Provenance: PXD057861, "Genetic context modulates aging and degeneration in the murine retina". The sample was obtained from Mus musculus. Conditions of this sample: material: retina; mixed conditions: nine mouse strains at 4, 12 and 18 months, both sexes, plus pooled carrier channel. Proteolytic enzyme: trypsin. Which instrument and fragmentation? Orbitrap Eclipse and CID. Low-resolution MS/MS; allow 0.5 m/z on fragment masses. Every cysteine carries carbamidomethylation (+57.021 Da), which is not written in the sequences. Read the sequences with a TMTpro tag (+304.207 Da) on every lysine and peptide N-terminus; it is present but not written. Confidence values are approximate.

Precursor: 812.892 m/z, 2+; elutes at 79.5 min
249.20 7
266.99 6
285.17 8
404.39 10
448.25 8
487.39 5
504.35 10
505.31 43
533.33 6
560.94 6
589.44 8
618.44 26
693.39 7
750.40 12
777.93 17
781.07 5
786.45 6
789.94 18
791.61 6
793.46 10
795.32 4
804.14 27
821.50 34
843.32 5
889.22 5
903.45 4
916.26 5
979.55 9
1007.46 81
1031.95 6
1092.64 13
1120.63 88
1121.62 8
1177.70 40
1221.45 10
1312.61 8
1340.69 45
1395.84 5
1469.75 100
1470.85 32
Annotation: {"285.17": "y2", "448.25": "y3", "618.44": "y5", "1221.45": "y10", "404.39": "b1", "533.33": "b2", "693.39": "b3", "750.40": "b4", "821.50": "b5", "1007.46": "b6", "1120.63": "b7", "1177.70": "b8", "1340.69": "b9", "1469.75": "b10", "487.39": "y4-H2O", "786.45": "y6-H2O", "793.46": "a5", "979.55": "a6", "505.31": "y4 or a2", "1092.64": "y9 or a7", "804.14": "precursor-H2O^2", "1121.62": "b7 M+1", "1470.85": "b10 M+1"}
Leading candidate: VECGAWIGYEH (firm)
Mods: only the fixed ones | Elemental formula: C67[13C]7H106N16[15N]2O21S | Intensity explained: 83% | From protein: Beta-crystallin A1 (Cryba1, P02525) | Protein's organism: Mus musculus | Neutral mass: 1623.769 Da | Termini: one end was not made by the enzyme | Residues the ladder does not order: none